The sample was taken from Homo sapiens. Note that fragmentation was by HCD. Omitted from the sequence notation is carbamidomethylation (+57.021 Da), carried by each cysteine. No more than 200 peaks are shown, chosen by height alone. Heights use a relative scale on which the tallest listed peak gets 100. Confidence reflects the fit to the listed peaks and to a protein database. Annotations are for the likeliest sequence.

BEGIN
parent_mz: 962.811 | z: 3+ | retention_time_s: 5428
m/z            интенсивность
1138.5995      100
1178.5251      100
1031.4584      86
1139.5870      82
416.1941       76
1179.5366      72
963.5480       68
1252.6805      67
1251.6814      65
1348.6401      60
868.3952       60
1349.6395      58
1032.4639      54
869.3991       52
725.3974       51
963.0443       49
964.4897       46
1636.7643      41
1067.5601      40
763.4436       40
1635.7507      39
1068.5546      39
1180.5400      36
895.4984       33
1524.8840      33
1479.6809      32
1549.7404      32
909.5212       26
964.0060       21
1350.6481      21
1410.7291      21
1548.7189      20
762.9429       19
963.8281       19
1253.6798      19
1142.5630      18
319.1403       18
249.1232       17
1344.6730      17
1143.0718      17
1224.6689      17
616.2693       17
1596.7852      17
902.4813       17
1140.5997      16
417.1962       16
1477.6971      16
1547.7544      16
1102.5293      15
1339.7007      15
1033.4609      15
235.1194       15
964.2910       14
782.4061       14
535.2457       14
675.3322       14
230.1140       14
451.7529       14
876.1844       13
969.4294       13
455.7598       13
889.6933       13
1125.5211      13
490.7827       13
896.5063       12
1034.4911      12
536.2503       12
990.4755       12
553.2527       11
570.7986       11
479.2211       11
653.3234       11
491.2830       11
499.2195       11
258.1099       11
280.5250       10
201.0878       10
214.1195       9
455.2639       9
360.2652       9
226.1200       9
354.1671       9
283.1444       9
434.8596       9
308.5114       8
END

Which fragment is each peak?
m/z 319.1403: y2
m/z 416.1941: y3
m/z 553.2527: y4
m/z 868.3952: y7
m/z 1031.4584: y8
m/z 1178.5251: y9
m/z 1348.6401: y11
m/z 1477.6971: y12
m/z 1548.7189: y13
m/z 1635.7507: y14
m/z 725.3974: b6
m/z 782.4061: b7
m/z 895.4984: b8
m/z 1067.5601: b10
m/z 1138.5995: b11
m/z 1251.6814: b12
m/z 535.2457: y4-H2O
m/z 1344.6730: b25-NH3++
m/z 201.0878: internal AE
m/z 235.1194: internal HP
m/z 258.1099: internal AEG
m/z 417.1962: y3 M+1
m/z 869.3991: y7 M+1
m/z 896.5063: b8 M+1
m/z 1032.4639: y8 M+1
m/z 1033.4609: y8 M+2
m/z 1068.5546: b10 M+1
m/z 1179.5366: y9 M+1
m/z 1180.5400: y9 M+2
m/z 1252.6805: b12 M+1
m/z 1253.6798: b12 M+2
m/z 1349.6395: y11 M+1
m/z 1350.6481: y11 M+2
m/z 1636.7643: y14 M+1

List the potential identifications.
1. (carb)-DPIRTVGLGDAISAEGLFYSEVHPHY: very high

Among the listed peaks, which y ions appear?
y2, y3, y4, y7, y8, y9, y11, y12, y13 and y14.